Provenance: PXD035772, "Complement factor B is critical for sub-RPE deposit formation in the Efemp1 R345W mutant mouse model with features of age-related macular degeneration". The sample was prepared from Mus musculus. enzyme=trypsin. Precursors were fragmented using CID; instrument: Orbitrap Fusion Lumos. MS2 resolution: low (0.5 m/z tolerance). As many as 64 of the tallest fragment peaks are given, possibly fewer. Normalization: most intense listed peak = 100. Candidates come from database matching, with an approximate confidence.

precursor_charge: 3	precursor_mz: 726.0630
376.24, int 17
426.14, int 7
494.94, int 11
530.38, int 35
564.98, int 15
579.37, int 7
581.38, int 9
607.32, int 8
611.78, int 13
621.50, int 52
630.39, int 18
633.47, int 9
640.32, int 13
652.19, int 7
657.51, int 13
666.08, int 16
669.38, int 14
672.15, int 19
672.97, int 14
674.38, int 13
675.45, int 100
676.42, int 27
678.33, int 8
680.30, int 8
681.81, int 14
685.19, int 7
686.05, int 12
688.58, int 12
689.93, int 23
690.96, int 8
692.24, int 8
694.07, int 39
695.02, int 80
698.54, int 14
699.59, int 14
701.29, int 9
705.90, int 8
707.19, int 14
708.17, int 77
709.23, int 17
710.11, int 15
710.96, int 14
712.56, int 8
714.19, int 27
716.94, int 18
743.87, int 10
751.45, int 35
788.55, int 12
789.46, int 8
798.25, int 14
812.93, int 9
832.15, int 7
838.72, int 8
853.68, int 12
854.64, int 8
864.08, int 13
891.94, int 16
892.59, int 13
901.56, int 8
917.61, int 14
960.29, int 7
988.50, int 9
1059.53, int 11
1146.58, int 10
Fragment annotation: 376.24 is y1 +K[+229.1629]; 675.45 is y4 +PTT; 788.55 is y5 +L; 917.61 is y6 +E; 674.38 is b4; 988.50 is b6 +QW; 1059.53 is b7 +A; 530.38 is b7 2+; 1146.58 is b8 +S; 630.39 is b9 2+ +L; 695.02 is b10 2+ +E; 751.45 is b11 2+ +L; 564.98 is b8-H2O 2+; 621.50 is b9-H2O 2+; 686.05 is b10-H2O 2+; 676.42 is y4 M+1
Proposed peptides:
  [+229.1629]-AEPM[+15.9949]QWASLELPTTK[+229.1629] (98%)
Calculated monoisotopic mass: 2175.1651 Da | Precursor error: +0.9 ppm | Intensity explained: 41% | Cleavages seen: 8 of 14 | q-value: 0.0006 | Protein's organism: Mus musculus | Measured neutral mass: 2175.167 Da | Residues whose order the peaks leave open: A1-M4, Q5-W6, P12-T14